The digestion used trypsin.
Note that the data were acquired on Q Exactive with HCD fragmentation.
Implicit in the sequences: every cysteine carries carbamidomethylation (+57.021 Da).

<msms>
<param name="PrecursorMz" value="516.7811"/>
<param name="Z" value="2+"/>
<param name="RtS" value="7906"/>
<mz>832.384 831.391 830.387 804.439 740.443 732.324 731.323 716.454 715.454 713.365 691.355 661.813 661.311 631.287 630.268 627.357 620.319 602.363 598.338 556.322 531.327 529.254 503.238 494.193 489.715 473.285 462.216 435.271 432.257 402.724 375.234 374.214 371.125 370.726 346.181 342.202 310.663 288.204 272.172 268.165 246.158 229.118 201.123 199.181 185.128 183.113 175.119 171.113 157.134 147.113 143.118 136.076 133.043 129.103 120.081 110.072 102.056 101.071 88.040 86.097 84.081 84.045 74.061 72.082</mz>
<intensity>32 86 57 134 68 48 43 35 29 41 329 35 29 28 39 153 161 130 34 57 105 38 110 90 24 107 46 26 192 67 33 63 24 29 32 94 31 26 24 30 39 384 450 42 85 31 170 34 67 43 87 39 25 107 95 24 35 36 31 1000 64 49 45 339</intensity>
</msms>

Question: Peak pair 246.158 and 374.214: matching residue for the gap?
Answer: The difference is 128.056, which corresponds to glutamine (Q), residue mass 128.059.

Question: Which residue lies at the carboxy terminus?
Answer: Arginine (R).

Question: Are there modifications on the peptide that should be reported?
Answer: Yes. To report: oxidation on M5.

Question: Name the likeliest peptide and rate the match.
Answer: DLLAM[+15.9949]VQAR
Conf.: very high, 99%

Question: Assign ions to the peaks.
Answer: 72.082 [imm V], 84.045 [imm Q-NH3], 86.097 [imm L/I], 88.040 [a1], 101.071 [imm Q], 157.134 [int(LA-CO)], 175.119 [y1], 185.128 [int(LA)], 201.123 [a2], 229.118 [b2], 246.158 [y2], 310.663 [y5²⁺], 342.202 [b3], 346.181 [y6²⁺], 370.726 [y7-CH4SO²⁺], 374.214 [y3], 402.724 [y7²⁺], 473.285 [y4], 556.322 [y5-CH4SO], 620.319 [y5], 627.357 [y6-CH4SO], 691.355 [y6], 740.443 [y7-CH4SO], 804.439 [y7]
Probable second peptide in the scan: SLKGDDDVLAVGLSR, 3+, precursor 515.62. Ions: 375.234 [y3], 432.257 [y4], 531.327 [y5], 602.363 [y6], 731.323 [b7], 830.387 [b8]